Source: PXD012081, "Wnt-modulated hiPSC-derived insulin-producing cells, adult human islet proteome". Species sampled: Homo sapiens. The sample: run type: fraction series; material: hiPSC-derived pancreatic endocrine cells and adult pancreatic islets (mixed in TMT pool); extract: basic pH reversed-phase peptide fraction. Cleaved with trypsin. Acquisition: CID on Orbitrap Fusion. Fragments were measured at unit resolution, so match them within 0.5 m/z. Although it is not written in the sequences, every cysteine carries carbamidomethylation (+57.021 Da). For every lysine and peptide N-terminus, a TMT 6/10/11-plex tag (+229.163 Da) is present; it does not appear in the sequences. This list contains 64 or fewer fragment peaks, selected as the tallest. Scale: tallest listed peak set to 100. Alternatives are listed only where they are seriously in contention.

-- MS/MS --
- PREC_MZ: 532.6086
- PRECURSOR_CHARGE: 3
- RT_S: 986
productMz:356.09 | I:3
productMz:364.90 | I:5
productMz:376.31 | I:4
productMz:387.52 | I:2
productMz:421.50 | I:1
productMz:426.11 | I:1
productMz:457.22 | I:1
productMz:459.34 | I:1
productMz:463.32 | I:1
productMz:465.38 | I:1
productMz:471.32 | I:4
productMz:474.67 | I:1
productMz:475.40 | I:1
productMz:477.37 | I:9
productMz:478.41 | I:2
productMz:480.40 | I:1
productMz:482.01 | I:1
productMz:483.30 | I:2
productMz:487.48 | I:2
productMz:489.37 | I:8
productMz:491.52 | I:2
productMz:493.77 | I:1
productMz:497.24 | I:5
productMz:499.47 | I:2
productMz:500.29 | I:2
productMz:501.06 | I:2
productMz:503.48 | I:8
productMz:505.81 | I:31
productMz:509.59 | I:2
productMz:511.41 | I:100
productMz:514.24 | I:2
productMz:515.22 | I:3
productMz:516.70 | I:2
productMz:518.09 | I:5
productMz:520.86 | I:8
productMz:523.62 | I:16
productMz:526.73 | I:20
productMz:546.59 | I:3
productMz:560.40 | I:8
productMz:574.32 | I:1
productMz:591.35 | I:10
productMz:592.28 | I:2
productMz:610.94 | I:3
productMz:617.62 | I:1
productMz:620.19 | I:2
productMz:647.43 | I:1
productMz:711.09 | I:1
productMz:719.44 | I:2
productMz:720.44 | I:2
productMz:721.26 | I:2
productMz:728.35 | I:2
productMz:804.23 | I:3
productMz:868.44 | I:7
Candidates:
1. QMMTM(ox)HNTK: 45%
2. QMM(ox)TMHNTK: 45%
3. QM(ox)MTMHNTK: 10%
The doubt is over which residue is modified.
Source protein: ATP synthase F(0) complex subunit a (MT-ATP6, P00846)
Residues: 56-64
Peaks accounted for for the first candidate: 526.73 [parent-H2O³⁺]; 591.35 [y3]; 477.37 [y2]; 560.40 [b7²⁺]; 503.48 [b6²⁺]; 489.37 [b2]; 868.44 [b5]; 364.90 [y4²⁺]; 376.31 [y1]; 471.32 [b2-H2O]; 478.41 [y2 isotope]; 721.26 [b4]